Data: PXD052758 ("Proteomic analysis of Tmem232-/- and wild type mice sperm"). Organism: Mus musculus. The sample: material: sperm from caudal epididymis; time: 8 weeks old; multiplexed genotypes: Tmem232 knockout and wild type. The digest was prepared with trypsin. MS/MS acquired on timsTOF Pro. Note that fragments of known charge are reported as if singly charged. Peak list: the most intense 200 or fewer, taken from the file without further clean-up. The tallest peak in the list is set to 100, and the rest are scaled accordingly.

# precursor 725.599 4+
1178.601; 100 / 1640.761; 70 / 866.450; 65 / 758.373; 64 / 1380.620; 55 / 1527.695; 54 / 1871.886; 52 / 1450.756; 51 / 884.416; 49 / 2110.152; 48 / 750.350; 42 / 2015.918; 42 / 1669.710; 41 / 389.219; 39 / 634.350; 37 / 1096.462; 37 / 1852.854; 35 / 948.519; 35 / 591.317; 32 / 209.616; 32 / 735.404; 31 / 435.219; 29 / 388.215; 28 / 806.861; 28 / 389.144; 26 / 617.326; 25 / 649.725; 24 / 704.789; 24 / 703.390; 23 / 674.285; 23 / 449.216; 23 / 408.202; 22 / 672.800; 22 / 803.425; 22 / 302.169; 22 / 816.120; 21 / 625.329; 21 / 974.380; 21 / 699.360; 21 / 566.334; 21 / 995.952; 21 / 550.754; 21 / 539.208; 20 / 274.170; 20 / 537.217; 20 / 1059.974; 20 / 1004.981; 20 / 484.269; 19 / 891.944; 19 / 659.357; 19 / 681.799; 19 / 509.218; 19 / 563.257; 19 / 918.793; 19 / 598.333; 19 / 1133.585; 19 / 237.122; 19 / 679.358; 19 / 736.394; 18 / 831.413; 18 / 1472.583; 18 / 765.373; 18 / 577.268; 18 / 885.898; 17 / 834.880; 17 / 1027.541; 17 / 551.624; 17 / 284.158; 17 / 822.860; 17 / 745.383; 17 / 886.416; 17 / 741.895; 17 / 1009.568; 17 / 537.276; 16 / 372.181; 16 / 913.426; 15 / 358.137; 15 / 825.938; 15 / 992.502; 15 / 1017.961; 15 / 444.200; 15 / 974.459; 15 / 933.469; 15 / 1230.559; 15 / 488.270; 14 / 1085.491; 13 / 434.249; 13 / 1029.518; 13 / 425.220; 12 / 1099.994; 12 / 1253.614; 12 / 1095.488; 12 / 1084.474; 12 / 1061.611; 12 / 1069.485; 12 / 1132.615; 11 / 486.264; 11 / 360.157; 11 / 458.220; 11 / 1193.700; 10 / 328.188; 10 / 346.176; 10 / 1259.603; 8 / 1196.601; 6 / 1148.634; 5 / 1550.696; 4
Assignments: 703.390 is y_6+; 866.450 is y_7+; 1029.518 is y_8+; 1259.603 is y_10+; 758.373 is b_7+; 1380.620 is b_12+; 1527.695 is b_13+; 1640.761 is b_14+; 486.264 is y_4-NH3+; 425.220 is y_7-NH3++; 625.329 is b_6-H2O+; 974.459 is b_9-H2O+; 681.799 is b_12-H2O++; 1852.854 is b_16-H2O+; 2015.918 is b_17-H2O+; 389.144 is int. LC[+57.0215]D; 458.220 is int. LSEQ
Candidates, best first:
  LATDKNDPHLC[+57.0215]DFIETYYLSEQVK | very likely
Chemical formula: C129H195N31O43S
Calculated monoisotopic mass: 2898.3746 Da
Share of listed intensity explained: 22%
Backbone bonds with an ion: 7 of 23
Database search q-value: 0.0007
Source protein: Ferritin heavy chain (Fth1, P09528)
Protein positions: 121-144
Order not fixed by the main ion series: L1-D7, P8-D12, E15-T16, L19-K24